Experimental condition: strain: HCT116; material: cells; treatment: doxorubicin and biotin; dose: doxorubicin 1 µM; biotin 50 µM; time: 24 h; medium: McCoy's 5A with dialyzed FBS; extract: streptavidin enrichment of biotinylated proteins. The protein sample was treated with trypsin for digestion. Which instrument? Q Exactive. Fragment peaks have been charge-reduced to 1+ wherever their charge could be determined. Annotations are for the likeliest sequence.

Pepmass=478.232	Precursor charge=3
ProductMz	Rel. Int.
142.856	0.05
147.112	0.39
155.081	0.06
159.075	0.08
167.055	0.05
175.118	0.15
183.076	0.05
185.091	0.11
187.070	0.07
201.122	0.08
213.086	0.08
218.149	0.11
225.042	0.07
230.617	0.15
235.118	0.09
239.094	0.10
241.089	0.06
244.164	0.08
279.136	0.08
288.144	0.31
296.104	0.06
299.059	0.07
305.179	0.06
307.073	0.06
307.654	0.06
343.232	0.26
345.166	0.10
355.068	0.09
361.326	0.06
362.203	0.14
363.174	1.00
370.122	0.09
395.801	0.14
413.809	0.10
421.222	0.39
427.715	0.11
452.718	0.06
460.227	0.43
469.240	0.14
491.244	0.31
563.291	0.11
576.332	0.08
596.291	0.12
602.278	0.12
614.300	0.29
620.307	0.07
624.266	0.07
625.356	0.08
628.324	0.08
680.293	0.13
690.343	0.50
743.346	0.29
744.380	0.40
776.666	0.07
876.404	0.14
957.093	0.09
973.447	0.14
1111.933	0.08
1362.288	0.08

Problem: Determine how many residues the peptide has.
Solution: A total of 15 residues.

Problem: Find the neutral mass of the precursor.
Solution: The neutral mass is 1431.674 Da, from (m/z − 1.00728) × 3.

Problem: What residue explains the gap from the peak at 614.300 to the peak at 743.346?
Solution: With a residue mass of 129.043, glutamate (E) matches the gap of 129.046.

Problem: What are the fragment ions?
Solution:
147.112: y1
155.081: internal GP
159.075: internal SA
187.070: internal GE
201.122: y2-NH3
218.149: y2
230.617: b5^2
235.118: b2
288.144: b3-H2O
305.179: y3
307.654: b7^2
345.166: b4-H2O
362.203: y4
363.174: b4
460.227: b5
491.244: y5
596.291: b7-H2O
602.278: y6-NH3
614.300: b7
690.343: y7
743.346: b8
876.404: y9
973.447: y10

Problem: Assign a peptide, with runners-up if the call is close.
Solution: HPAGPPGEAQEGSAK - secure, 99%